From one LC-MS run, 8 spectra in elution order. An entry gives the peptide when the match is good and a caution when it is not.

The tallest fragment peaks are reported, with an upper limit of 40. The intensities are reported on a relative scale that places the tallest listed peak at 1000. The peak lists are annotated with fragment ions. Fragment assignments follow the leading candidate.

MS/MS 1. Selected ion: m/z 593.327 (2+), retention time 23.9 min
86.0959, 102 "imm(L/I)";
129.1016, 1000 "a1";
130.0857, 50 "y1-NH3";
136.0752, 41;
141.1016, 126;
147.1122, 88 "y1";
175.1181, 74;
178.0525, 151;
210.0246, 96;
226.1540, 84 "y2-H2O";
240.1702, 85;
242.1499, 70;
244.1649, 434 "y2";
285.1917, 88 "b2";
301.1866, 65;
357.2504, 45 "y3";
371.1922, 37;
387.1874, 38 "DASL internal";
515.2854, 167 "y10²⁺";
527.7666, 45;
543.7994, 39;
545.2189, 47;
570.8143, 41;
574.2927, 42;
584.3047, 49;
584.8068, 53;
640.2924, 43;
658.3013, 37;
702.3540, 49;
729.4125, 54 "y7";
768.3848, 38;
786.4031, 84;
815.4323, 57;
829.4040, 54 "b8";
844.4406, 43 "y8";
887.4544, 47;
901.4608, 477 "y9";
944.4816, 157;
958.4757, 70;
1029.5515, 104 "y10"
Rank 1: [Carbamidomethyl]-VKGDVDASLPK - 90%
Calculated mass: 1184.6401 Da; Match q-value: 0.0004; Species: Mus musculus

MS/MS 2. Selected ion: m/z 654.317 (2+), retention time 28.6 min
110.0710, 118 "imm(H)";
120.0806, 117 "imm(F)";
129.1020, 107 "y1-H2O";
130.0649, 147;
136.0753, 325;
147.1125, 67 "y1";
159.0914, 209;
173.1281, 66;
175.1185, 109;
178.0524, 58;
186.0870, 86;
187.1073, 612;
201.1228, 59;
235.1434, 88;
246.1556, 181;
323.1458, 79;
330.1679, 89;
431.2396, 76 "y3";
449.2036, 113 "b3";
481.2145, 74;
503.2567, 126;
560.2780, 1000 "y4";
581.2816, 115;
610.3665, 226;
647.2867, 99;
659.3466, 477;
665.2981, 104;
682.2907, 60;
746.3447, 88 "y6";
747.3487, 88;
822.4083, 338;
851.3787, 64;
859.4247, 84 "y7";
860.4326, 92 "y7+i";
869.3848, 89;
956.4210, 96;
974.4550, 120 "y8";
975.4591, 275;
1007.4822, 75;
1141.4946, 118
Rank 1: FK[Carboxymethyl]DLGEEHFK - 75%; anything else - 25%

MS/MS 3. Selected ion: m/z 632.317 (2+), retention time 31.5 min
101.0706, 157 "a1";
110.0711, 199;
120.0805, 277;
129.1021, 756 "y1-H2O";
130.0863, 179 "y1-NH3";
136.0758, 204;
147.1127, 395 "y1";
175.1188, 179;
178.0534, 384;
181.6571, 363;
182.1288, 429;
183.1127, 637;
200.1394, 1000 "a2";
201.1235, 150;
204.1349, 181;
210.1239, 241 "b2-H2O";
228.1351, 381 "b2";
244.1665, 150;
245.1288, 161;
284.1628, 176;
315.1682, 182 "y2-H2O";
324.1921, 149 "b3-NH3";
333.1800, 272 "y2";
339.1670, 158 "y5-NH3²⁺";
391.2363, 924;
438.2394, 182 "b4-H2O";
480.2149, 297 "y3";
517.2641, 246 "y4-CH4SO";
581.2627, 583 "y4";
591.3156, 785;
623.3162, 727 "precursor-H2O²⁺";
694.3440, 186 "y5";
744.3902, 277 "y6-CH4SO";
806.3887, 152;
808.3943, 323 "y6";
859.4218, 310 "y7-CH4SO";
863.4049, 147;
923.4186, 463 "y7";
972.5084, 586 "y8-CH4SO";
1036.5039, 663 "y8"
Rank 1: QVLDNLTM[Oxidation]E[Carbamidomethyl]K - 75%; anything else - 25%

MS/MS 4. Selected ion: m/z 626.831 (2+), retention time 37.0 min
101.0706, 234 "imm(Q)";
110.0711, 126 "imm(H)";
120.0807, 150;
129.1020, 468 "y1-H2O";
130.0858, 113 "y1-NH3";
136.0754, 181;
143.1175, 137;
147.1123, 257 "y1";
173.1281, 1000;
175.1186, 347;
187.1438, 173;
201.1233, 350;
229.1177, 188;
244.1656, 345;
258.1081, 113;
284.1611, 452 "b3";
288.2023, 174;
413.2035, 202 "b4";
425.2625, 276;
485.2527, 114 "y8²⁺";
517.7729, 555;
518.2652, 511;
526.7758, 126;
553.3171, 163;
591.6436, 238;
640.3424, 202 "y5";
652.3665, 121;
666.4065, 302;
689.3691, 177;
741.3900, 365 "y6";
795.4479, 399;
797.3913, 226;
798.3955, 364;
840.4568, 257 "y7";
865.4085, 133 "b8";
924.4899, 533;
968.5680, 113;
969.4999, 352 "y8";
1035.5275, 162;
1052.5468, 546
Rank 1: [Formyl]-GVVEVTHDLQK - 70%; anything else - 30%
Probable co-eluting peptide: SIQEELQHLR, charge 2, m/z 626.84; its peaks: 175.1186 -> y1, 201.1233 -> b2, 288.2023 -> y2, 425.2625 -> y3, 553.3171 -> y4, 666.4065 -> y5, 795.4479 -> y6, 924.4899 -> y7, 1052.5468 -> y8

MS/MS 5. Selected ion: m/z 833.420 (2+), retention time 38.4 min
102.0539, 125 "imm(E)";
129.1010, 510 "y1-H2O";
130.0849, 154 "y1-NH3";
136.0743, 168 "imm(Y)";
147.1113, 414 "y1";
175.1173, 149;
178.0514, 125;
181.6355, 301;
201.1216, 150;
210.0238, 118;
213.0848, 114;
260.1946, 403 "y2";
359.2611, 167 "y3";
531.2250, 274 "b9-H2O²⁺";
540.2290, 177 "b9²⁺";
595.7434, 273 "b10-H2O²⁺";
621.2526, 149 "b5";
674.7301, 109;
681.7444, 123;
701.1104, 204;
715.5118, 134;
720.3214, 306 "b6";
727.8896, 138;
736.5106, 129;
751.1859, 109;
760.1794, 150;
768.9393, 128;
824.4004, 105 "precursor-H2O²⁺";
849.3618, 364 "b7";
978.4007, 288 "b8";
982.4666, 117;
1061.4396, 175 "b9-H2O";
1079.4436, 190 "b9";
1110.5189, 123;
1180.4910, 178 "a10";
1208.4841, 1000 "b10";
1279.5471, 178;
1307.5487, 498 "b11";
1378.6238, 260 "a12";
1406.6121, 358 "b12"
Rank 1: S[Formyl]GRYEVEETEVVIK - 50%; [Formyl]-SGRYEVEETEVVIK - 20%; anything else - 30%
The site of the modification is ambiguous.

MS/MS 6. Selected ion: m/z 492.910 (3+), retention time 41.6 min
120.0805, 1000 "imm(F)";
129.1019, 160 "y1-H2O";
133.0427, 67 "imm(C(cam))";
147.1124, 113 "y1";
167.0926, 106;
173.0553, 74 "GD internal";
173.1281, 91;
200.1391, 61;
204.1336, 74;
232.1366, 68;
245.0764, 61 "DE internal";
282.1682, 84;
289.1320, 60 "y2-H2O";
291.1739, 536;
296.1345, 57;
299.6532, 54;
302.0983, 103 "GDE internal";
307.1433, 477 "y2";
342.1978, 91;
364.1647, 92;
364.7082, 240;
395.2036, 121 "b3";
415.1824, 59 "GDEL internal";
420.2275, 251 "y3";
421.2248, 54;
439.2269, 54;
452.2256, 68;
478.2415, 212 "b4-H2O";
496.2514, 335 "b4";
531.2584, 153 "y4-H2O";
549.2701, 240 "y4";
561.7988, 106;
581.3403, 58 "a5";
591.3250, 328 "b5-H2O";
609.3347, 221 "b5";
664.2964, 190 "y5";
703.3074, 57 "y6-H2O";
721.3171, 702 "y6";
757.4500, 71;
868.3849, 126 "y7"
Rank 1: [Carbamidomethyl]-SLHTLFGDELC[Carbamidomethyl]K - 65%; SLH[Carbamidomethyl]TLFGDELC[Carbamidomethyl]K - 10%; anything else - 25%
The site of the modification is ambiguous.

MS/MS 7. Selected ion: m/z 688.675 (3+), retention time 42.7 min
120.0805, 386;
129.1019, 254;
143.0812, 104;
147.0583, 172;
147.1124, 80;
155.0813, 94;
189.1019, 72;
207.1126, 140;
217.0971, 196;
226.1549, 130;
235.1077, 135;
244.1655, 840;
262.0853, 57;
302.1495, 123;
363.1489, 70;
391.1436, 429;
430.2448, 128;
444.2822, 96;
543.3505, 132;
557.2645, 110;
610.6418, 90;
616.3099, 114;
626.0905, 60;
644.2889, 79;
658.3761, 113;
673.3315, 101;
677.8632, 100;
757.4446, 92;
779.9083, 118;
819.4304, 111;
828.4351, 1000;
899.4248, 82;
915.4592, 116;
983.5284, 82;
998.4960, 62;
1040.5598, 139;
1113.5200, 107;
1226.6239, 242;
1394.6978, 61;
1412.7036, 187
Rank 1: no reliable match

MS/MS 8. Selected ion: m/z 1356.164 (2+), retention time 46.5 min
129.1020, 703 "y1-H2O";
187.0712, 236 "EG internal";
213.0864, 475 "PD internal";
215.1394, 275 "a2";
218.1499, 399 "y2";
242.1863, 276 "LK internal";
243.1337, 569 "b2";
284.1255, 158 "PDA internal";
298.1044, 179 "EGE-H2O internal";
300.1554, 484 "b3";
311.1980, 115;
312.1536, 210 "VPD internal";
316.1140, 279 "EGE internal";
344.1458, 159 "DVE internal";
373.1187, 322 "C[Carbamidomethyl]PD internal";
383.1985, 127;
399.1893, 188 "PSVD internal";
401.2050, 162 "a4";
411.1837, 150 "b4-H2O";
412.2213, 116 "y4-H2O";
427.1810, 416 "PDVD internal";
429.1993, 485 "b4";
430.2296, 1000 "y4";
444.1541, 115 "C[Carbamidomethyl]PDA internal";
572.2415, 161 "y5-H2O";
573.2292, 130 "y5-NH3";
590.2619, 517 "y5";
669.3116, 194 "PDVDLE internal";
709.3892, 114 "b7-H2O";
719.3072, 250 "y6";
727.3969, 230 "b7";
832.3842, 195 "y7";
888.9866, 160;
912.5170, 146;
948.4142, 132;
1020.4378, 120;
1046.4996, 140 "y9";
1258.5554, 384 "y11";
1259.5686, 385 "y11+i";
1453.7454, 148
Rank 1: LEGELKGPSVDVEVPDVDLEC[Carbamidomethyl]PDAK isolated at M+1 - 90%
Calculated mass: 2709.3055 Da; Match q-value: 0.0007; Species: Mus musculus

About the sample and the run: Sampled organism(s): Mus musculus. Conditions of this sample: material: keratinocytes; genotype: Cre-inducible TurboID-MAP3K1 transgenic. Protein digestion was performed with trypsin. Tandem mass spectra were obtained on Orbitrap Eclipse by means of HCD fragmentation.